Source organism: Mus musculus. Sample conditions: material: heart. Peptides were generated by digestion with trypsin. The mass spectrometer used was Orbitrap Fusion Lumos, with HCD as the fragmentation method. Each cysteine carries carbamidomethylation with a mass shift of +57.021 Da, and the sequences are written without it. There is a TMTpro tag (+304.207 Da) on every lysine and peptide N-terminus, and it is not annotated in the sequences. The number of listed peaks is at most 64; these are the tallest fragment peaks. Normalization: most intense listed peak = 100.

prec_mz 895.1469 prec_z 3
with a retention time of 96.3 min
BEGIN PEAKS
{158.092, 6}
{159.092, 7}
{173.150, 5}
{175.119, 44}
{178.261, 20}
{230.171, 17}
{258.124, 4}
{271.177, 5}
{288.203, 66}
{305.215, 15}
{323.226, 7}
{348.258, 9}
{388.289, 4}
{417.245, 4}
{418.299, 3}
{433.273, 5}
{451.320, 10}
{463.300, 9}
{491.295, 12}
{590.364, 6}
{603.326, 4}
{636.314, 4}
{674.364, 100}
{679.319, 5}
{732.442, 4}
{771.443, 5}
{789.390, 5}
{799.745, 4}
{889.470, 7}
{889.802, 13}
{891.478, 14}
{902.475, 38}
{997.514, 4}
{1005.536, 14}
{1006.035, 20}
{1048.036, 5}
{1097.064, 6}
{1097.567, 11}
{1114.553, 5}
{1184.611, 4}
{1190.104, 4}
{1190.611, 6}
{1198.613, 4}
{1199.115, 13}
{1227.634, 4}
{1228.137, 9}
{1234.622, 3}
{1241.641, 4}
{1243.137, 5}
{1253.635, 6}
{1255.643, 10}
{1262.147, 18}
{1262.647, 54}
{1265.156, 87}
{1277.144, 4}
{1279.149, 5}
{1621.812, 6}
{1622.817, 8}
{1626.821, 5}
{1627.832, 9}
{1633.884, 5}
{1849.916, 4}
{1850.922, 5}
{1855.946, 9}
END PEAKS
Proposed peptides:
1) WVTYFNKPDIDAWELR + a sodium ion in place of a proton (+21.982 Da) (site open) | 0.90
Measured neutral mass: 2682.419 Da
Ions assigned: 674.364 y5+; 288.203 y2+; 175.119 y1+; 902.475 y7+; 1006.035 b11++ isotope; 305.215 whole tag; 891.478 b9++; 1005.536 b11++; 889.802 precursor-NH3+++ isotope; 491.295 b1+; 1097.567 b6-H2O+; 463.300 a1+; 159.092 immonium W; 889.470 precursor-NH3+++; 158.092 y1-NH3+; 1190.611 b14-NH3++ isotope; 1097.064 y15++; 590.364 b2+; 271.177 y2-NH3+; 789.390 y6+; 603.326 y4+; 1190.104 b14-NH3++; 1198.613 b14++; 258.124 internal AW; 417.245 y3+